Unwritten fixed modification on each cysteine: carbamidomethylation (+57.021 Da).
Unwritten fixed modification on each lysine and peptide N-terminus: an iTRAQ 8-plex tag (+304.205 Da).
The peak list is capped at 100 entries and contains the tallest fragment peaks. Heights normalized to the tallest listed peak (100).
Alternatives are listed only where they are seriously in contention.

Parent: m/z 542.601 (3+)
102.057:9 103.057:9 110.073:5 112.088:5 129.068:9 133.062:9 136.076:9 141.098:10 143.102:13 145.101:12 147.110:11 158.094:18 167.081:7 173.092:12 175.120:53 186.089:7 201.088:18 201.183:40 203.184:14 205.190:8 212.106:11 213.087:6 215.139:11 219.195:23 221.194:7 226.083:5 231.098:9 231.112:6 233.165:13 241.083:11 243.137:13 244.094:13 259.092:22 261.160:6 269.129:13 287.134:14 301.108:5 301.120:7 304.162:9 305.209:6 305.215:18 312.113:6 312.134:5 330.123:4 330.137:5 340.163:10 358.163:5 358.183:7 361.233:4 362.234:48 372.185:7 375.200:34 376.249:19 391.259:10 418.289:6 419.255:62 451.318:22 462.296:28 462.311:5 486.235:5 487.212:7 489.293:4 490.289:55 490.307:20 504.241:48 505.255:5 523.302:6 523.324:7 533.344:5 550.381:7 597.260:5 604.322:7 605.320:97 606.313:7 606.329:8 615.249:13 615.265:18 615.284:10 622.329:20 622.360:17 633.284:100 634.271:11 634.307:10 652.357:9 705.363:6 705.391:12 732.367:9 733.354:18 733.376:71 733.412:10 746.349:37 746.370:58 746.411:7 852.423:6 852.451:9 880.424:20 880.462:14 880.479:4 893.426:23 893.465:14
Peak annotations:
175.120,y1 +R
304.162,y2 +E
375.200,y3 +A
504.241,y4 +E
633.284,y5 +E
746.370,y6 +I
893.426,y7 +F
362.234,b1 +G
419.255,b2 +G
490.289,b3 +A
605.320,b4 +D
733.376,b5 +Q
158.094,y1-NH3
287.134,y2-NH3
486.235,y4-H2O
487.212,y4-NH3
615.265,y5-H2O
391.259,a2
462.296,a3
173.092,int. EA-CO
201.088,int. EA
231.098,int. EE-CO
233.165,int. FI-CO
241.083,int. EE-H2O
244.094,int. DQ
259.092,int. EE
261.160,int. FI
112.088,imm. R-NH3
305.215,whole tag
606.329,b4 iso1
Top candidate: GGADQFIEEAER (0.99)
Mods: only the fixed ones
Elemental formula: C62[13C]7H108N19[15N]O25
Bonds covered: 11 of 11

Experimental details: Sample from Arachis hypogaea. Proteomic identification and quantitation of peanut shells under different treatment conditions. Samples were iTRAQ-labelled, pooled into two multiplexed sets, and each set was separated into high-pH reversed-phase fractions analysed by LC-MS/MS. Conditions of this sample: run type: fraction series; material: shell; extract: high-pH reversed-phase peptide fraction; itraq channels: mixed treatment conditions. The digesting enzyme was trypsin. Measured on TripleTOF 5600.